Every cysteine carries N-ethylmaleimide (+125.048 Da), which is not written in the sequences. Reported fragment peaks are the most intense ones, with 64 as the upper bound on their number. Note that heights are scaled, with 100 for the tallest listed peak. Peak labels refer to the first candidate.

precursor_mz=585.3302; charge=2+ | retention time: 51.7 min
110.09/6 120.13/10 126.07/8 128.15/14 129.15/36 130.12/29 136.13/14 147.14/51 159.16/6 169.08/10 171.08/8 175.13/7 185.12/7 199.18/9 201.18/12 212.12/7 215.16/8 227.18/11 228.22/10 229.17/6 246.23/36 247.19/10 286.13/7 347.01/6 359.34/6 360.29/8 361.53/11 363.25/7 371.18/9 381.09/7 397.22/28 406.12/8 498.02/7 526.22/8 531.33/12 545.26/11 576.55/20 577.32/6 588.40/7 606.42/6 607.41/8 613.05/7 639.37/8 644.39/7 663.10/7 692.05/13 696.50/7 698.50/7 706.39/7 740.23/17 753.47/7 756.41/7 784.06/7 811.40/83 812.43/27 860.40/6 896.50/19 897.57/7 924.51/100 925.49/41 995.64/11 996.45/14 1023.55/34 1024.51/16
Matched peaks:
129.15	y1-H2O
147.14	y1
246.23	y2
359.34	y3
397.22	b3
526.22	b4
531.33	y5
576.55	p-H2O++
639.37	b5
644.39	y6
740.23	b6
756.41	y7-NH3
811.40	b7
812.43	b7 isotope
896.50	a8
924.51	b8
925.49	b8 isotope
1023.55	b9
1024.51	b9 isotope
Likeliest peptide: [-17.0265]-QREEITAIVK
Est. probability: 99%
Mods: cyclisation to pyroglutamate on the N-terminus | Chemical formula: C51H88N14O17 | Backbone bonds with an ion: 7 of 9 | From protein: Arf-GAP with Rho-GAP domain, ANK repeat and PH domain-containing protein 1 (ARAP1, Q96P48) | Position in protein: 1149-1158

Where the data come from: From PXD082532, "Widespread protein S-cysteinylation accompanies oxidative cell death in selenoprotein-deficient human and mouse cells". The study covers Homo sapiens and Mus musculus. Sample details: extract: in-gel tryptic digest. The proteins underwent trypsin digestion. MS2 spectra: HCD, acquired on Orbitrap Fusion Lumos. Low-resolution MS/MS; allow 0.5 m/z on fragment masses.